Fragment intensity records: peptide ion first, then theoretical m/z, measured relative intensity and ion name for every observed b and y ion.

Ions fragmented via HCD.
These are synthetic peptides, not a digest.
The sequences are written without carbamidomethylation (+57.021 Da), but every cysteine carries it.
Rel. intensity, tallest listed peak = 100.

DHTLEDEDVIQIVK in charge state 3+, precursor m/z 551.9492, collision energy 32
127.050/4 "b2(2+)"
147.113/65 "y1"
244.166/4 "y4(2+)"
246.181/36 "y2"
253.093/33 "b2"
298.637/2 "b5(2+)"
300.708/2 "y5(2+)"
354.141/26 "b3"
359.265/22 "y3"
420.672/5 "b7(2+)"
467.225/32 "b4"
472.277/28 "y8(2+)"
487.324/45 "y4"
527.720/2 "b9(2+)"
584.262/1 "b10(2+)"
596.267/29 "b5"
600.408/100 "y5"
648.291/1 "b11(2+)"
699.476/18 "y6"
701.377/2 "y12(2+)"
711.294/23 "b6"
754.367/5 "b13(2+)"
814.503/42 "y7"
840.337/20 "b7"
943.546/1 "y8"
955.364/43 "b8"
1054.432/13 "b9"
1295.575/1 "b11"

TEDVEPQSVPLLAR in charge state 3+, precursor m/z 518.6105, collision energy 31
175.119/64 "y1"
231.098/25 "b2"
246.156/3 "y2"
285.192/30 "y5(2+)"
346.124/6 "b3"
359.240/10 "y3"
445.193/13 "b4"
472.324/5 "y4"
490.798/3 "y9(2+)"
569.377/100 "y5"
574.235/13 "b5"
604.854/5 "y11(2+)"
662.367/29 "y12(2+)"
668.445/4 "y6"
671.288/1 "b6"
755.477/6 "y7"
799.347/4 "b7"
883.536/1 "y8"
886.379/2 "b8"
980.589/4 "y9"
985.447/4 "b9"

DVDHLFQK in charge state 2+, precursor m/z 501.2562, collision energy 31
147.113/100 "y1"
215.103/55 "b2"
275.171/21 "y2"
290.640/1 "b5(2+)"
330.130/5 "b3"
336.695/34 "y5(2+)"
364.174/1 "b6(2+)"
394.208/49 "y6(2+)"
422.240/48 "y3"
428.203/1 "b7(2+)"
443.743/28 "y7(2+)"
467.188/61 "b4"
535.324/33 "y4"
580.273/77 "b5"
672.383/32 "y5"
727.341/50 "b6"
787.410/63 "y6"
855.400/18 "b7"

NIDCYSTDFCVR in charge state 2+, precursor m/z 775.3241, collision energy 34
175.119/19 "y1"
228.134/35 "b2"
274.187/4 "y2"
343.161/15 "b3"
434.218/10 "y3"
503.192/2 "b4"
581.286/49 "y4"
696.313/17 "y5"
797.361/26 "y6"
884.393/72 "y7"
1047.456/47 "y8"
1207.487/46 "y9"
1322.514/100 "y10"

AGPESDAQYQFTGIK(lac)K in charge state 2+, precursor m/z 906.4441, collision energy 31
129.066/7 "b2"
147.113/50 "y1"
226.119/28 "b3"
347.229/100 "y2"
355.161/28 "b4"
442.193/5 "b5"
460.313/7 "y3"
517.334/53 "y4"
557.220/18 "b6"
618.382/60 "y5"
628.257/16 "b7"
628.338/3 "y10(2+)"
756.316/15 "b8"
765.451/44 "y6"
833.391/6 "b15(2+)"
842.415/42 "y14(2+)"
870.926/2 "y15(2+)"
893.509/30 "y7"
919.379/12 "b9"
1047.438/5 "b10"
1056.572/42 "y8"
1184.631/23 "y9"
1194.506/2 "b11"
1255.668/31 "y10"
1295.554/5 "b12"
1370.695/18 "y11"
1457.727/28 "y12"
1465.659/3 "b14"
1586.770/6 "y13"
1665.776/2 "b15"
1683.822/1 "y14"
1740.844/1 "y15"

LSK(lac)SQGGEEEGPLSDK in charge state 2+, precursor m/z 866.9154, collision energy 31
147.113/27 "y1"
201.123/12 "b2"
262.140/31 "y2"
349.172/47 "y3"
401.239/18 "b3"
462.256/5 "y4"
488.271/17 "b4"
559.309/29 "y5"
616.330/62 "y6"
623.283/3 "y12(2+)"
666.799/1 "y13(2+)"
673.352/9 "b6"
730.373/6 "b7"
736.349/2 "b14(2+)"
745.373/19 "y7"
766.857/18 "y14(2+)"
810.373/8 "y15(2+)"
859.416/1 "b8"
874.415/21 "y8"
988.458/1 "b9"
1003.458/17 "y9"
1060.479/37 "y10"
1117.501/100 "y11"
1174.522/4 "b11"
1245.559/25 "y12"
1271.575/3 "b12"
1332.591/69 "y13"
1384.659/1 "b13"
1532.708/6 "y14"
1586.718/1 "b15"
1619.740/2 "y15"

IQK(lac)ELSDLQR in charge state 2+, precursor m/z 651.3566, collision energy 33
175.119/14 "y1"
242.150/20 "b2"
303.178/5 "y2"
416.262/21 "y3"
442.266/13 "b3"
530.785/4 "y8(2+)"
531.289/11 "y4"
571.309/3 "b4"
594.815/2 "y9(2+)"
618.321/31 "y5"
684.393/1 "b5"
731.405/40 "y6"
860.447/54 "y7"
886.452/1 "b7"
1060.563/100 "y8"
1188.622/4 "y9"

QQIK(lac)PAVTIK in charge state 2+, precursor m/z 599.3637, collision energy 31
147.113/38 "y1"
257.124/14 "b2"
260.197/10 "y2"
314.705/1 "y6(2+)"
361.245/22 "y3"
370.208/22 "b3"
414.763/4 "y7(2+)"
460.313/11 "y4"
471.305/3 "y8(2+)"
526.311/2 "b9(2+)"
531.350/3 "y5"
628.403/100 "y6"
738.414/1 "b6"
828.519/19 "y7"
837.483/1 "b7"
938.531/1 "b8"
941.603/18 "y8"

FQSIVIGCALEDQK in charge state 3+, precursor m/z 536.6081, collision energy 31
147.113/43 "y1"
275.171/51 "y2"
276.134/61 "b2"
316.666/7 "y5(2+)"
352.185/2 "y6(2+)"
363.166/24 "b3"
390.198/44 "y3"
476.250/29 "b4"
519.241/87 "y4"
575.319/51 "b5"
623.329/21 "y11(2+)"
632.325/73 "y5"
688.403/11 "b6"
703.362/100 "y6"
745.424/7 "b7"
863.393/22 "y7"
905.455/3 "b8"
920.414/58 "y8"
976.492/4 "b9"
1033.498/9 "y9"
1132.567/2 "y10"

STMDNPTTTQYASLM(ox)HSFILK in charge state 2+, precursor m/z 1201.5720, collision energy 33
147.113/100 "y1"
189.087/88 "b2"
260.197/97 "y2"
373.281/77 "y3"
435.154/72 "b4"
520.349/49 "y4"
549.197/54 "b5"
744.440/84 "y6"
891.476/60 "y7"

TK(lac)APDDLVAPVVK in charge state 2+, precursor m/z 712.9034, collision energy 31
147.113/38 "y1"
246.181/10 "y2"
302.171/100 "b2"
345.250/1 "y3"
373.208/84 "b3"
407.203/3 "b7(2+)"
442.302/46 "y4"
492.256/2 "b9(2+)"
513.340/40 "y5"
526.803/9 "y10(2+)"
540.782/1 "b10(2+)"
562.322/4 "y11(2+)"
585.288/10 "b5"
612.408/11 "y6"
725.492/4 "y7"
813.399/3 "b7"
840.519/7 "y8"
912.467/2 "b8"
955.546/6 "y9"
983.504/2 "b9"
1052.599/59 "y10"
1080.557/7 "b10"
1123.636/43 "y11"

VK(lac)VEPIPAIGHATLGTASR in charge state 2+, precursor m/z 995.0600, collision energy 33
175.119/33 "y1"
300.192/100 "b2"
399.260/37 "b3"
491.257/15 "y5"
528.303/10 "b4"
626.344/40 "y13(2+)"
776.426/13 "y8"
970.506/31 "y10"
1251.680/91 "y13"
1461.817/59 "y15"
1590.860/12 "y16"

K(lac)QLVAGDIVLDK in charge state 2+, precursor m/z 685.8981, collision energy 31
147.113/37 "y1"
262.140/37 "y2"
329.182/100 "b2"
375.224/36 "y3"
442.266/65 "b3"
474.292/21 "y4"
541.334/8 "b4"
587.376/20 "y5"
612.372/9 "b5"
702.403/3 "y6"
759.425/16 "y7"
830.462/49 "y8"
897.504/3 "b8"
929.530/27 "y9"
1042.614/50 "y10"
1170.673/7 "y11"

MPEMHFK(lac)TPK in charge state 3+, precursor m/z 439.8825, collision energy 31
147.113/48 "y1"
244.166/61 "y2"
273.168/3 "y4(2+)"
345.213/25 "y3"
346.703/3 "y5(2+)"
415.232/9 "y6(2+)"
480.752/14 "y7(2+)"
489.184/3 "b4"
537.741/1 "b8(2+)"
545.273/21 "y8(2+)"
545.329/20 "y4"
593.800/100 "y9(2+)"
626.242/2 "b5"
692.398/27 "y5"
773.311/1 "b6"
829.457/23 "y6"
960.497/14 "y7"
1089.540/5 "y8"